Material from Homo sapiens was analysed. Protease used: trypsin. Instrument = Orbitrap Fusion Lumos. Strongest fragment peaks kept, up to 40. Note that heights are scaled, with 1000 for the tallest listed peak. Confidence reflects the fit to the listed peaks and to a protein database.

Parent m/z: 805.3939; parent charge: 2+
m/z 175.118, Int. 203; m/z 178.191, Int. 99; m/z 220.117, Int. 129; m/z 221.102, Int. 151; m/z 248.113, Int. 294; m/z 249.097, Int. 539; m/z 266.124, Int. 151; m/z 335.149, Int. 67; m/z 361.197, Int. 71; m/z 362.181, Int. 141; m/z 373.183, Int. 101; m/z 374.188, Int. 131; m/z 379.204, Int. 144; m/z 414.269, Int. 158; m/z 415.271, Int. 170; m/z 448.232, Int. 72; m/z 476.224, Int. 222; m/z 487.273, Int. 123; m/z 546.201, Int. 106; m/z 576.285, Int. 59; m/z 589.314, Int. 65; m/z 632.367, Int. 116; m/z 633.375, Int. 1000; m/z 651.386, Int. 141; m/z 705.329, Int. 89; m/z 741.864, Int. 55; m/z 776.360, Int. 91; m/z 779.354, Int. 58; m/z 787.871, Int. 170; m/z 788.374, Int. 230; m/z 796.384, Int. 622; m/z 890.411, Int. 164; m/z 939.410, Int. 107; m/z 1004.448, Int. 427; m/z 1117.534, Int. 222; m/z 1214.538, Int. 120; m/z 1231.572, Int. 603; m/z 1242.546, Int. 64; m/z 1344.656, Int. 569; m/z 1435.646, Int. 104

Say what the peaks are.
175.118 -> y1 | 248.113 -> b2-H2O | 249.097 -> b2-NH3 | 266.124 -> b2 | 335.149 -> y2 | 361.197 -> b3-H2O | 362.181 -> b3-NH3 | 379.204 -> b3 | 448.232 -> y3 | 476.224 -> b4-NH3 | 576.285 -> y4 | 589.314 -> b5-NH3 | 705.329 -> y5 | 776.360 -> y6 | 796.384 -> precursor-H2O++ | 890.411 -> y7 | 1004.448 -> y8 | 1117.534 -> y9 | 1214.538 -> y10-NH3 | 1231.572 -> y10 | 1344.656 -> y11 | 1435.646 -> b12

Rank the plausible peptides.
QHLNLNNAEQLC[Carbamidomethyl]R
Match confidence: 0.99
Not ruled out: -

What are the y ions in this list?
y1, y2, y3, y4, y5, y6, y7, y8, y9, y10 and y11.

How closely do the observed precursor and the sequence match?
The calculated m/z equals 805.3968; accordingly, the error equals -3.6 ppm.